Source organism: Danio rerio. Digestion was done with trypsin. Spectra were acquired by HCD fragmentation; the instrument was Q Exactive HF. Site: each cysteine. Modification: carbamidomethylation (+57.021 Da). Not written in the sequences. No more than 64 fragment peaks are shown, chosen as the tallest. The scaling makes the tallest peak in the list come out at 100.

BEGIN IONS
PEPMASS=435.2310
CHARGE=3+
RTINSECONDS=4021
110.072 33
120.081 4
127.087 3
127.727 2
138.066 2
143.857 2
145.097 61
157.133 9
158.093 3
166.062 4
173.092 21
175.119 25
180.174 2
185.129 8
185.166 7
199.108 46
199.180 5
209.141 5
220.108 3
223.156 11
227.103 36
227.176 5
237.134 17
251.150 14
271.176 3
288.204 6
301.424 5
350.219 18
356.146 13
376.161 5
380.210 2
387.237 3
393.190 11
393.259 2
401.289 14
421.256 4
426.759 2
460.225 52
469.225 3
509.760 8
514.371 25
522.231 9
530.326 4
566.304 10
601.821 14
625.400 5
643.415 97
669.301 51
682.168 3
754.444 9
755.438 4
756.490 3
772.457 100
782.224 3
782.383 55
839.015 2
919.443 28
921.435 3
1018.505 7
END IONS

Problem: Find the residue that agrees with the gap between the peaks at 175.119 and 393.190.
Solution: The two peaks differ by 218.071; this matches tryptophan (W) with dioxidation, residue mass 218.069.

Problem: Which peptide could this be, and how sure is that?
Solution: TAIVHLFEW[Dioxidation]R
Conf.: strong, 90%

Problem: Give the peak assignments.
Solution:
| m/z | ion |
|---|---|
| 175.119 | y(1)+ |
| 393.190 | y(2)+ |
| 522.231 | y(3)+ |
| 669.301 | y(4)+ |
| 782.383 | y(5)+ |
| 919.443 | y(6)+ |
| 460.225 | y(6)++ |
| 1018.505 | y(7)+ |
| 509.760 | y(7)++ |
| 566.304 | y(8)++ |
| 601.821 | y(9)++ |
| 173.092 | b(2)+ |
| 158.093 | y(1)-NH3+ |
| 376.161 | y(2)-NH3+ |
| 145.097 | a(2)+ |
| 157.133 | int. AI-CO |
| 185.129 | int. AI |
| 209.141 | int. VH-CO |
| 223.156 | int. HL-CO |
| 237.134 | int. VH |
| 251.150 | int. HL |
| 350.219 | int. IVH |
| 421.256 | int. AIVH |
| 110.072 | imm. H |
| 120.081 | imm. F |

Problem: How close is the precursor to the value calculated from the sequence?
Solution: Using the theoretical m/z of 435.2313, one obtains an error of -0.7 ppm.

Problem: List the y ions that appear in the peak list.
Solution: y1, y2, y3, y4, y5, y6, y7, y8 and y9.

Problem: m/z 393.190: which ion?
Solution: Peak at m/z 393.190, assigned y(2)+: the last 2 residues (WR), charge 1+.

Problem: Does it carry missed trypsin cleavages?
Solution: Missed sites: 0.